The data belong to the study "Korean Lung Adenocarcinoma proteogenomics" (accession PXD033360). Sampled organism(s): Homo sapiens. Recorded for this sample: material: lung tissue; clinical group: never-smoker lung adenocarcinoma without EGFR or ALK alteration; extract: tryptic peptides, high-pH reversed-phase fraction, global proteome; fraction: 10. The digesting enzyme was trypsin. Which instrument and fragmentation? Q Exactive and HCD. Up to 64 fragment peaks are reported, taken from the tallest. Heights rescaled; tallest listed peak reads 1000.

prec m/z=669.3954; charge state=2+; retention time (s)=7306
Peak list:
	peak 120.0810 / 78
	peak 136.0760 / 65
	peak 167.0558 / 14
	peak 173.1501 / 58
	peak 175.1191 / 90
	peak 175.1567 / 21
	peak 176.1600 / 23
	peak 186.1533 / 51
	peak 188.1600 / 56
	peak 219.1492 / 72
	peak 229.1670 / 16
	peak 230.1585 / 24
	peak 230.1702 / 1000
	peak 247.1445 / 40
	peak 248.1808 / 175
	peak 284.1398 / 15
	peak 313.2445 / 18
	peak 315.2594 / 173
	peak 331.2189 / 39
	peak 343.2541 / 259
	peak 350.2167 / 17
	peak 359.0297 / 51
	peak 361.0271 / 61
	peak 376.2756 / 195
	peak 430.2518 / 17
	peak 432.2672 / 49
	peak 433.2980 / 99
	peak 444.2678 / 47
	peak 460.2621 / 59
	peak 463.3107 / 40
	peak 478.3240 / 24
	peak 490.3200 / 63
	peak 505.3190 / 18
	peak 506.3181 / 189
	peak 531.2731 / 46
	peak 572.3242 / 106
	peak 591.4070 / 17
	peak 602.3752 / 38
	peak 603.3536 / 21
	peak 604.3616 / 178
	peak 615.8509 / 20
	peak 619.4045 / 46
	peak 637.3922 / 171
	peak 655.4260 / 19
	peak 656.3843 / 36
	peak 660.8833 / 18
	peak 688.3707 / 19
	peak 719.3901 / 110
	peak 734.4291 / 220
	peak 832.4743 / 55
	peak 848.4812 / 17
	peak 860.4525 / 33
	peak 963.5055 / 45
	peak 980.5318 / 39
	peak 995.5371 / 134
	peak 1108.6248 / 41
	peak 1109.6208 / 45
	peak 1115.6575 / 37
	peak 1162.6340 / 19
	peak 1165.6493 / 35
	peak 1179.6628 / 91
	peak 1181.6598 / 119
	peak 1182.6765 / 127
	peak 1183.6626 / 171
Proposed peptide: [TMT6plex]-LYLDNNK[TMT6plex]
Assignment confidence: firm
Elemental formula: C55[13C]8H102N12[15N]2O17
Precursor error: +0.4 ppm
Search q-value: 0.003
Taxon: Homo sapiens
Measured neutral mass: 1336.776 Da
Specificity: one end was not made by the enzyme
Fragment annotation: 136.0760 [imm Y], 230.1702 [tag ion], 315.2594 [a1+], 343.2541 [b1+], 376.2756 [y1+], 478.3240 [a2+], 490.3200 [y2+], 506.3181 [b2+], 591.4070 [a3+], 604.3616 [y3+], 619.4045 [b3+], 660.8833 [parent-NH3++], 719.3901 [y4+], 734.4291 [b4+], 832.4743 [y5+], 995.5371 [y6+]